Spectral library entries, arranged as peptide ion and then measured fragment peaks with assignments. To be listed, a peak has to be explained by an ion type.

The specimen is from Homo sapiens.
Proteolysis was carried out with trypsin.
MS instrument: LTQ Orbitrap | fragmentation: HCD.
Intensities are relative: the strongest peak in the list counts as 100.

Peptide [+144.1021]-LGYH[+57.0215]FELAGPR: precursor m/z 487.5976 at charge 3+
[789.425]=39 "y7"
[642.358]=50 "y6"
[624.346]=18 "y6-H2O"
[513.315]=59 "y5"
[478.281]=45 "b3"
[474.740]=39 "b6++"
[450.286]=100 "a3"
[400.230]=43 "y4"
[336.684]=45 "b4++"
[175.119]=24 "y1"
[136.076]=85 "imm Y"
[120.081]=72 "imm F"
ID confidence: 90%

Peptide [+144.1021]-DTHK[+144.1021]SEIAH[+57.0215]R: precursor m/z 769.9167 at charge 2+
[761.412]=32 "precursor-H2O++ isotope"
[760.912]=23 "precursor-H2O++"
[682.362]=9 "y5"
[640.353]=100 "y9++"
[631.349]=7 "y9-H2O++"
[589.829]=12 "y8++"
[553.322]=21 "y4"
[521.300]=17 "y7++"
[493.761]=5 "b6++"
[470.247]=11 "a3"
[440.236]=21 "y3"
[369.200]=12 "y2"
[361.183]=6 "b2"
[351.188]=6 "y2-H2O"
[266.125]=9 "internal AH[+57.0215]"
[260.136]=7 "b1"
[175.119]=14 "y1"
[158.092]=6 "y1-NH3"
[110.071]=12 "imm H"
ID confidence: 90%